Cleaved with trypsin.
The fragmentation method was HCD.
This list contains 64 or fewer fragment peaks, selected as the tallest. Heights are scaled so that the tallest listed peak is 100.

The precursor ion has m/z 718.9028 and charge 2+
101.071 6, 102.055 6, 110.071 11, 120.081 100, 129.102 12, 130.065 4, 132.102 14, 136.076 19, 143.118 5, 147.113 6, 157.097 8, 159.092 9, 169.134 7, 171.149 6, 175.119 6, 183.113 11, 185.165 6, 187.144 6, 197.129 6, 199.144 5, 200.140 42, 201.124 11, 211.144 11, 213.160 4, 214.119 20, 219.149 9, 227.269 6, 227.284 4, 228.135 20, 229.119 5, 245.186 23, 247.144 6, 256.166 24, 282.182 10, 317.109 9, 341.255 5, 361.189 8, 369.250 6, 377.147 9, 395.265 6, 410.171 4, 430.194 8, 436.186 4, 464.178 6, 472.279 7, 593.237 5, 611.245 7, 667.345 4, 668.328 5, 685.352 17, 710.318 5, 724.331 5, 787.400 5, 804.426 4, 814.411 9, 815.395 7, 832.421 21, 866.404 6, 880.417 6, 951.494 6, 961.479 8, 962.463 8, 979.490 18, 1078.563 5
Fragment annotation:
ion	m/z
Imm-F	120.081
a2	129.102
y1	132.102
b2	157.097
internal LS-H2O	183.113
internal VL-CO	185.165
internal NL-CO	200.140
internal LS	201.124
internal VL	213.160
internal VN	214.119
internal FV-CO	219.149
internal NL	228.135
y2	245.186
internal FV	247.144
b3	256.166
internal SND	317.109
a4	341.255
internal FVN	361.189
b4	369.250
internal NDF	377.147
internal DFF	410.171
internal LSND	430.194
internal SNDF	464.178
b7-H2O	667.345
b7-NH3	668.328
b7	685.352
a8	804.426
b8-H2O	814.411
b8-NH3	815.395
b8	832.421
a9	951.494
b9-H2O	961.479
b9-NH3	962.463
b9	979.490
b10	1078.563
Candidates, best first:
1. VGVLSNDFFVNLL 0.90
Formula: C68H105N15O19 | Monoisotopic mass: 1435.7711 Da | Mass error: +13.9 ppm | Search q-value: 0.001 | Neutral mass: 1435.791 Da | Cleavage: one end was not made by the enzyme | Residues whose order the peaks leave open: V1-G2, S5-D7